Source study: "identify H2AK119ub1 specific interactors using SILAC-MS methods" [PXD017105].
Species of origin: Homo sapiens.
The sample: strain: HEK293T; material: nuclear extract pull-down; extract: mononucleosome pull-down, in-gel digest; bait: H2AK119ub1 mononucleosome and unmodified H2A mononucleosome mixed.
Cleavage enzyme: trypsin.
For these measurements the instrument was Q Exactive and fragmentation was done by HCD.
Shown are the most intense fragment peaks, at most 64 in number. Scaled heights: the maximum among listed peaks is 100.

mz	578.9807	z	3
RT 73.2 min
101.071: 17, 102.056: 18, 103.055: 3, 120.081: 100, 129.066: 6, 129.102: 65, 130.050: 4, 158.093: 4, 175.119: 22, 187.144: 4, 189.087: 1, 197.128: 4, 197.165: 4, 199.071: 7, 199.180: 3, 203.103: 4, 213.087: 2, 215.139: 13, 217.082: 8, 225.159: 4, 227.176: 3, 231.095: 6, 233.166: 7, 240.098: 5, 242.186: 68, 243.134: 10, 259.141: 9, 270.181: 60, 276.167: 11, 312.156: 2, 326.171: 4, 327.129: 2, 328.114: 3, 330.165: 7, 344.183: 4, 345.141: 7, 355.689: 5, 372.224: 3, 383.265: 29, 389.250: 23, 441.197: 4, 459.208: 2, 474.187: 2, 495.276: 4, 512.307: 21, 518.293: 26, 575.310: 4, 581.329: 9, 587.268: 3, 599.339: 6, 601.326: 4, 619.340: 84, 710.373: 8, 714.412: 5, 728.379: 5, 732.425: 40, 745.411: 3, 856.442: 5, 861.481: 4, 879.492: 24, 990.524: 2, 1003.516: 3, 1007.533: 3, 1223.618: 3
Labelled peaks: y1 +R = 175.119; y2 +T = 276.167; y3 +L = 389.250; y4 +E = 518.293; y5 +T = 619.340; y6 +L = 732.425; y7 +F = 879.492; y10 +SEQ = 1223.618; b2 +(+57.02)-VL = 270.181; b3 +L = 383.265; b4 +E = 512.307; b5 +S = 599.339; b6 +E = 728.379; b7 +Q = 856.442; b8 +F = 1003.516; y1-17 = 158.093; y2-17 = 259.141; y3-17 = 372.224; y5-18 = 601.326; y6-18 = 714.412; y7-18 = 861.481; y8-17 = 990.524; y8-18^2+ = 495.276; b5-18 = 581.329; b6-18 = 710.373; a1 = 129.102; a2 = 242.186; internal LT-28 = 187.144; internal ES-28 = 189.087; internal LT-18 = 197.128; internal ES-18 = 199.071; internal LL-28 = 199.180; internal TE-28 = 203.103; internal TE-18 = 213.087; internal LT = 215.139; internal ES = 217.082; internal LL = 227.176; internal TE = 231.095; internal LE = 243.134; internal LES-18 = 312.156; internal LTE-18 = 326.171; internal SEQ-18 = 327.129; internal LES = 330.165; internal LTE = 344.183; internal SEQ = 345.141; internal LESE = 459.208; Imm-Q = 101.071; Imm-E = 102.056; Imm-F = 120.081
Possible peptides:
1. (+57.02)-VLLESEQFLTELTR | 75%